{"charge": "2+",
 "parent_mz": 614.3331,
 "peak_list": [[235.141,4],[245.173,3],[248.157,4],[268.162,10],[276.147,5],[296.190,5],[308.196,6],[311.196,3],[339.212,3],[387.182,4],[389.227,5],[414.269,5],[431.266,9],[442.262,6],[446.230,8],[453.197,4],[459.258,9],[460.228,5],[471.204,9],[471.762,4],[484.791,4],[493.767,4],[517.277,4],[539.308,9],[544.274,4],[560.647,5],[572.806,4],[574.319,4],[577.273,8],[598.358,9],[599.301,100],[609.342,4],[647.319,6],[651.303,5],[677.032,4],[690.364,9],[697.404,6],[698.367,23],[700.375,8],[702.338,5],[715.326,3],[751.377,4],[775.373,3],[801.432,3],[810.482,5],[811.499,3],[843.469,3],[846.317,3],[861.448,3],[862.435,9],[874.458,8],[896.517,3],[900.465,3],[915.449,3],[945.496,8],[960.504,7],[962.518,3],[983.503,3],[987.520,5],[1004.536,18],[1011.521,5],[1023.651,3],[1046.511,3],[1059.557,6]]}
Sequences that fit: {"APVVYVPPEEK": "99%"}
Molecular formula: C58H90N12O17
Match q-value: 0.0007
From protein: Stabilizer of axonemal microtubules 1 (Saxo1, B1AXP3)
Protein positions: 292-302
Taxon: Mus musculus
Measured neutral mass: 1226.652 Da
Order not fixed by the main ion series: A1-P2, P7-K11
Identified fragments: 268.162 -> b3 | 387.182 -> y3-H2O | 453.197 -> internal-PPEE | 459.258 -> internal-PVVY | 599.301 -> y5 | 698.367 -> y6 | 861.448 -> y7 | 960.504 -> y8 | 1059.557 -> y9

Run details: Organism: Mus musculus. The sample: material: sperm from caudal epididymis; time: 8 weeks old; multiplexed genotypes: Tmem232 knockout and wild type. For digestion, trypsin was used. The instrument used was timsTOF Pro. Processing: isotope clusters collapsed and converted to charge 1; other peaks left as measured.